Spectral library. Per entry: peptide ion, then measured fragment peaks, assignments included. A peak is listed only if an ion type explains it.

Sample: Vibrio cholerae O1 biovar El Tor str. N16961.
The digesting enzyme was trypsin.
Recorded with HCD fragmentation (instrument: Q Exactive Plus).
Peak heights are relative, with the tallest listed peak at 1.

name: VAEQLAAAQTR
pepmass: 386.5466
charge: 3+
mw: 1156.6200
mz_array: [101.071, 102.055, 115.086, 143.081, 143.117, 158.092, 171.112, 173.092, 175.118, 185.129, 194.101, 200.102, 201.086, 214.117, 214.153, 240.097, 242.149, 258.107, 259.139, 271.139, 276.165, 300.154, 329.144, 353.179, 371.193, 404.224, 428.213, 442.228, 458.235, 475.260, 513.300, 523.285, 529.271, 541.297, 546.298, 612.330, 617.334, 730.423]
intensity_array: [0.10, 0.02, 0.06, 0.06, 0.09, 0.06, 0.13, 0.02, 0.15, 0.01, 0.01, 0.04, 0.08, 0.01, 0.02, 0.12, 0.05, 0.17, 0.06, 0.02, 0.13, 0.10, 0.18, 0.04, 0.01, 0.27, 0.24, 0.09, 0.04, 0.48, 0.04, 0.01, 0.02, 0.18, 1.00, 0.04, 0.33, 0.07]
assignment: ["immonium Q", "immonium E", "internal AA-CO", "internal AA", "a2", "y1-NH3", "b2", "internal AE-CO", "y1", "internal LA", "y3-NH3++", "internal AQ", "internal AE", "internal AAA", "internal QL-CO", "internal EQ-H2O", "internal QL", "internal EQ", "y2-NH3", "internal AAQ", "y2", "b3", "internal AEQ", "internal EQL-H2O", "internal EQL", "y3", "b4", "internal AEQL", "y4-NH3", "y4", "a5", "b5-H2O", "y5-NH3", "b5", "y5", "b6", "y6", "y7"]
Match probability: 99%

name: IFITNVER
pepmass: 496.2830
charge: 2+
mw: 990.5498
mz_array: [102.055, 120.080, 175.118, 201.122, 229.117, 233.163, 261.157, 343.160, 517.267, 618.317, 731.400, 878.464]
intensity_array: [0.03, 0.63, 0.25, 0.67, 0.10, 0.59, 0.30, 0.06, 0.07, 0.51, 1.00, 0.34]
assignment: ["immonium E", "immonium F", "y1", "internal VE-CO", "internal VE", "a2", "b2", "internal NVE", "y4", "y5", "y6", "y7"]
Match probability: 98%

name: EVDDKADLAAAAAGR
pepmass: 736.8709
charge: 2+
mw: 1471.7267
mz_array: [175.119, 201.123, 211.107, 244.128, 303.175, 326.134, 359.154, 374.213, 430.192, 445.252, 507.788, 516.288, 565.302, 587.328, 622.814, 640.292, 658.302, 700.409, 727.868, 773.327, 815.435, 886.472, 1014.569, 1129.587, 1244.619]
intensity_array: [0.09, 0.19, 0.12, 0.08, 0.09, 0.07, 0.07, 0.11, 0.07, 0.17, 0.18, 0.26, 0.14, 0.42, 0.12, 0.15, 0.14, 0.36, 0.34, 0.09, 0.64, 1.00, 0.13, 0.08, 0.15]
assignment: ["y1", "a2", "b2-H2O", "internal DK", "y3", "b3-H2O", "internal DDK", "y4", "internal DDKA", "y5", "y11++", "y6", "y12++", "y7", "y13++", "b6-H2O", "b6", "y8", "precursor-H2O++", "b7", "y9", "y10", "y11", "y12", "y13"]
Match probability: 99%

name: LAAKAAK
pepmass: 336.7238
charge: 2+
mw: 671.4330
mz_array: [129.102, 147.113, 157.133, 185.128, 271.176, 488.319, 559.356]
intensity_array: [0.19, 0.07, 0.35, 0.19, 0.08, 0.86, 1.00]
assignment: ["y1-H2O", "y1", "a2", "b2", "y3-H2O", "y5", "y6"]
Match probability: 85%